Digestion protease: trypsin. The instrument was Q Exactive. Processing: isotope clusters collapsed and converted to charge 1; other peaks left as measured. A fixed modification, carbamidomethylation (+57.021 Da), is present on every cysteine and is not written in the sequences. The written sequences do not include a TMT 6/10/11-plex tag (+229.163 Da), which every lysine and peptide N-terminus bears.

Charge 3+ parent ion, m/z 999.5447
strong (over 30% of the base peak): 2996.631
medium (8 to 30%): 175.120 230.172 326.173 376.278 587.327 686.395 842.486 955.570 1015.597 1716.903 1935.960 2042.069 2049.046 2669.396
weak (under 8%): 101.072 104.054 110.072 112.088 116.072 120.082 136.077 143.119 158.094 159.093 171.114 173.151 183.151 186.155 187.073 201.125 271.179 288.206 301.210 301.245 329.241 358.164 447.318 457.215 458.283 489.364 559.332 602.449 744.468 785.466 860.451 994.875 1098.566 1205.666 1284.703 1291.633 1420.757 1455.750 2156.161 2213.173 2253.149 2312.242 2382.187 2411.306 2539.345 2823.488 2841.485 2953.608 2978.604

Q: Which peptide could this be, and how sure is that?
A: VEEVVGIPIDMISTGPDRDETILLR, 99%

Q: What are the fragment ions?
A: 175.120 y1+, 288.206 y2+, 744.468 y6+, 1015.597 y8+, 1284.703 y11+, 1716.903 y15+, 2042.069 y18+, 1205.666 y22++, 2539.345 y23+, 329.241 b1+, 458.283 b2+, 587.327 b3+, 686.395 b4+, 785.466 b5+, 842.486 b6+, 955.570 b7+, 158.094 y1-NH3+, 271.179 y2-NH3+, 1455.750 y13-NH3+, 301.245 a1+, 559.332 a3+, 2996.631 prec+, 326.173 internal PID, 358.164 internal EEV, 457.215 internal PIDM, 104.054 imm M, 112.088 imm R-NH3, 230.172 intact tag

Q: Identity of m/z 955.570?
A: The m/z 955.570 peak is b7+, meaning the first 7 residues (VEEVVGI), charge 1+.

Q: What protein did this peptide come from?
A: Adenylosuccinate synthetase (purA, A0AAE5ZFE8), residues 417 to 441.